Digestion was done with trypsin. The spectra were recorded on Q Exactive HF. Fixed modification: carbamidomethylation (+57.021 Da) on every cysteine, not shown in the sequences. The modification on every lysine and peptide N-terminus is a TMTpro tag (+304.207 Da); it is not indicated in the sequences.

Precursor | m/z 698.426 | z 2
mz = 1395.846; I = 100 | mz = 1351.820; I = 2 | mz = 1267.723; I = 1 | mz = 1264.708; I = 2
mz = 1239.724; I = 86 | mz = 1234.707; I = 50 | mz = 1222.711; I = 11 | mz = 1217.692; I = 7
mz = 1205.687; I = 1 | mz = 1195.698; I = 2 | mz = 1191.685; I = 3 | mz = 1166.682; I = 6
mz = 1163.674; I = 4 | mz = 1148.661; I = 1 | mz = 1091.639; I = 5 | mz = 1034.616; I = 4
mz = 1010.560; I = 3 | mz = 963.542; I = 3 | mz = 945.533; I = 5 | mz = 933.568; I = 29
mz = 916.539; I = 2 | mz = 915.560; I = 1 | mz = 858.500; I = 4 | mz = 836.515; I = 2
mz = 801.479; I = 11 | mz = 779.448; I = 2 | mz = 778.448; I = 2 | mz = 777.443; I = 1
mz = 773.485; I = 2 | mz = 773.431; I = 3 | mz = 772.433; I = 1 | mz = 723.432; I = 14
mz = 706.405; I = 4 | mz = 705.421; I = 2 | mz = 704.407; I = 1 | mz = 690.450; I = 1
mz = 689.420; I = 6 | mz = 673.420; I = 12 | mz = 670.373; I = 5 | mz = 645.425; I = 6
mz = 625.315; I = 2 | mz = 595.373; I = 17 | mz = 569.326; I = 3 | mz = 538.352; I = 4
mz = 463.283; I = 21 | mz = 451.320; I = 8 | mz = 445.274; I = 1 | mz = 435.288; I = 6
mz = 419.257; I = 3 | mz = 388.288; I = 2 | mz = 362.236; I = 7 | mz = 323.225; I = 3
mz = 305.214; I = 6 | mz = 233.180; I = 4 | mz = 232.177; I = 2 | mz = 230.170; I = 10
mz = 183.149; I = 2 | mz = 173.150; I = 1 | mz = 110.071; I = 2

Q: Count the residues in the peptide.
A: Residues: 8.

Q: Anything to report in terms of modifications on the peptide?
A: No modifications to list.

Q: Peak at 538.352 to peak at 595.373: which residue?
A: Difference 57.021, in line with glycine (G) (residue mass 57.021).

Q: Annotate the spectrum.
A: y1 +K 451.320 | y2 +S 538.352 | y3 +G 595.373 | y4 +Q 723.432 | y5 +I 836.515 | y6 +P 933.568 | y7 +T 1034.616 | b1 +G 362.236 | b2 +T 463.283 | b4 +PI 673.420 | b5 +Q 801.479 | b6 +G 858.500 | b7 +S 945.533 | y4-H2O 705.421 | y4-NH3 706.405 | y6-H2O 915.560 | y6-NH3 916.539 | b2-H2O 445.274 | a2 435.288 | a4 645.425 | a5 773.485 | prec-H2O 2+ 689.420 | prec 1395.846 | intact tag 305.214

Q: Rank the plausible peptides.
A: GTPIQGSK [firm]

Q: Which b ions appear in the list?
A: b1, b2, b4, b5, b6 and b7.

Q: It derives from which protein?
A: Dystonin (Dst, A0A8I5ZQD4), residues 7574 to 7581 (other genes whose proteins hold it: 1).

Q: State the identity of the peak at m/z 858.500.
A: The ion observed at m/z 858.500 is b6. It represents the first 6 residues (GTPIQG), charge 1+.

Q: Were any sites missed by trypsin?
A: Count: 0.